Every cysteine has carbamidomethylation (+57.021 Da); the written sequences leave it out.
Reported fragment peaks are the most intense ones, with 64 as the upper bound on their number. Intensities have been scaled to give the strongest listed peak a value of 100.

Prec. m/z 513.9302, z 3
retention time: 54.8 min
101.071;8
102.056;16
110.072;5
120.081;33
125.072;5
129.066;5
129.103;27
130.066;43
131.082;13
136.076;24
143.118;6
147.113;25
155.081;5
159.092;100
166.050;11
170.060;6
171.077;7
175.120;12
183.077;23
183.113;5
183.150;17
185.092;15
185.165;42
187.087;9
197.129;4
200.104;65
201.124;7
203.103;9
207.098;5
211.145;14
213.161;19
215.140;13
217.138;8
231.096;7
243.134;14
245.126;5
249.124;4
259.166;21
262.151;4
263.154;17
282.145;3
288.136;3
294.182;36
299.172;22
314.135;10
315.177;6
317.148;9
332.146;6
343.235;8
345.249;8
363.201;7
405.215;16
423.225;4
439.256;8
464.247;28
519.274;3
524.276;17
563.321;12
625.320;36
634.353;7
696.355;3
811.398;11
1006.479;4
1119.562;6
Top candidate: AQVLESTWTTEFK, probability 99%
Modifications: none | Elemental formula: C70H106N16O23 | Explained intensity: 55% | Bonds covered: 8 of 12 | Measured neutral mass: 1538.769 Da
Peaks accounted for:
101.071 → Q immonium
102.056 → E immonium
120.081 → F immonium
129.103 → y1-H2O
147.113 → y1
159.092 → W immonium
183.077 → b2-NH3
185.092 → internal-TT-H2O
200.104 → b2
203.103 → internal-TT
215.140 → internal-LE-CO
231.096 → internal-TE
243.134 → internal-LE
282.145 → b3-NH3
288.136 → internal-TW
294.182 → y2
299.172 → b3
314.135 → internal-TTE-H2O
332.146 → internal-TTE
405.215 → y3-H2O
423.225 → y3
524.276 → y4
625.320 → y5
811.398 → y6
Probable second peptide in the scan: IVPLLDEGAAVTTSR/3 at m/z 514.63, with y1 175.120, b2 213.161, y2 262.151, y3 363.201, y4 464.247, y6 634.353, y10 1006.479, y11 1119.562

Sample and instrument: Enzyme: trypsin. Spectra from Q Exactive.